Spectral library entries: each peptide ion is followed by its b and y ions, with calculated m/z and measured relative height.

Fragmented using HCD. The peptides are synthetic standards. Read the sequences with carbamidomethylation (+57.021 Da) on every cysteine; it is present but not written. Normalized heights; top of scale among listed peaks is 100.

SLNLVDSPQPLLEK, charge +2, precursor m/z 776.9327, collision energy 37
147.113 9 y1
201.123 48 b2
276.155 14 y2
315.166 92 b3
389.239 22 y3
412.747 1 y7^2
428.250 21 b4
456.263 1 y8^2
502.324 4 y4
599.376 100 y5
642.346 1 b6
727.435 2 y6
729.378 1 b7
824.488 21 y7
911.520 18 y8
1026.547 22 y9
1125.615 14 y10
1238.699 3 y11

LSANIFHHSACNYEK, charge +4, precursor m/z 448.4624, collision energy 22
147.113 4 y1
201.123 9 b2
276.155 2 y2
336.507 1 b9^3
357.150 1 y5^2
360.186 2 b10^3
386.203 5 b4
431.521 1 y10^3
436.184 2 y7^2
439.219 6 y3
460.741 1 b8^2
469.215 3 y11^3
499.287 2 b5
504.257 2 b9^2
504.714 5 y8^2
507.230 11 y12^3
530.909 28 y13^3
539.775 2 b10^2
548.912 2 b14^3
553.262 5 y4
559.919 100 y14^3
573.243 14 y9^2
619.790 2 b11^2
646.777 25 y10^2
676.812 3 b12^2
703.320 12 y11^2
713.292 7 y5
760.341 34 y12^2
784.329 1 y6
795.860 2 y13^2
871.361 2 y7
1008.420 3 y8

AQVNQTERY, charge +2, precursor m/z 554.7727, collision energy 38
182.081 18 y1
200.103 87 b2
338.182 7 y2
467.225 11 y3
568.273 22 y4
696.331 20 y5
810.374 78 y6
909.442 100 y7

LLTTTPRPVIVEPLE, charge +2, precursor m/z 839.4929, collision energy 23
148.060 1 y1
227.175 5 b2
261.145 5 y2
328.223 3 b3
358.197 100 y3
429.271 1 b4
487.240 12 y4
490.300 1 b9^2
530.318 3 b5
546.842 1 b10^2
574.837 1 y10^2
586.308 2 y5
596.377 2 b11^2
625.361 1 y11^2
660.898 8 b12^2
675.885 1 y12^2
699.392 1 y6
709.424 8 b13^2
726.409 2 y13^2
765.966 3 b14^2
782.951 1 y14^2
783.472 1 b7
895.513 1 y8
979.594 2 b9
1051.615 1 y9
1092.678 5 b10
1148.667 9 y10
1191.746 11 b11
1249.715 2 y11
1320.789 44 b12
1350.763 1 y12
1451.810 2 y13
1530.925 1 b14

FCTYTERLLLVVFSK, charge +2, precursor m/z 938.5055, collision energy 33
147.113 43 y1
234.145 100 y2
308.106 19 b2
381.213 96 y3
409.154 15 b3
480.282 62 y4
536.250 15 b8^2
592.792 46 b9^2
649.334 49 b10^2
692.434 14 y6
698.868 20 b11^2
1184.577 43 b9
1297.661 78 b10
1304.794 17 y11
1396.729 83 b11
1495.798 78 b12
1568.905 16 y13
1642.866 32 b13
1729.898 15 b14

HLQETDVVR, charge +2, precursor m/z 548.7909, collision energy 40
175.119 71 y1
251.150 98 b2
274.187 10 y2
373.256 61 y3
379.209 5 b3
488.283 5 y4
508.251 5 b4
589.330 24 y5
718.373 26 y6
724.326 13 b6
823.394 3 b7
846.432 100 y7
959.516 70 y8

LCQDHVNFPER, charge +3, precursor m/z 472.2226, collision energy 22
175.119 4 y1
274.122 15 b2
327.637 8 b5^2
377.171 6 b6^2
381.201 3 y6^2
401.214 14 y3
434.193 7 b7^2
449.730 6 y7^2
507.244 7 y8^2
507.727 5 b8^2
548.283 6 y4
571.273 55 y9^2
651.288 100 y10^2
654.266 7 b5
662.326 15 y5
761.394 4 y6
898.453 1 y7

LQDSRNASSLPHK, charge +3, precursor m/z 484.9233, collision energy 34
147.113 14 y1
242.150 15 b2
284.172 10 y2
357.680 2 b6^2
381.224 42 y3
480.231 2 b9^2
548.797 38 y10^2
581.341 6 y5
606.310 100 y11^2
653.829 2 b12^2
668.373 7 y6
670.339 60 y12^2
739.410 2 y7
959.454 19 b9
1072.538 3 b10

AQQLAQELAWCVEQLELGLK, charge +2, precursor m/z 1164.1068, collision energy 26
147.113 9 y1
200.103 31 b2
260.197 5 y2
317.218 48 y3
328.162 81 b3
430.302 45 y4
441.246 53 b4
512.283 52 b5
559.345 36 y5
640.341 17 b6
672.429 20 y6
769.384 45 b7
800.488 22 y7
882.468 44 b8
929.530 41 y8
953.505 54 b9
1028.599 34 y9
1064.559 4 y18^2
1139.584 25 b10
1188.629 100 y10
1374.709 91 y11
1445.746 68 y12
1558.830 26 y13
1687.872 10 y14
1815.931 4 y15
1886.968 4 y16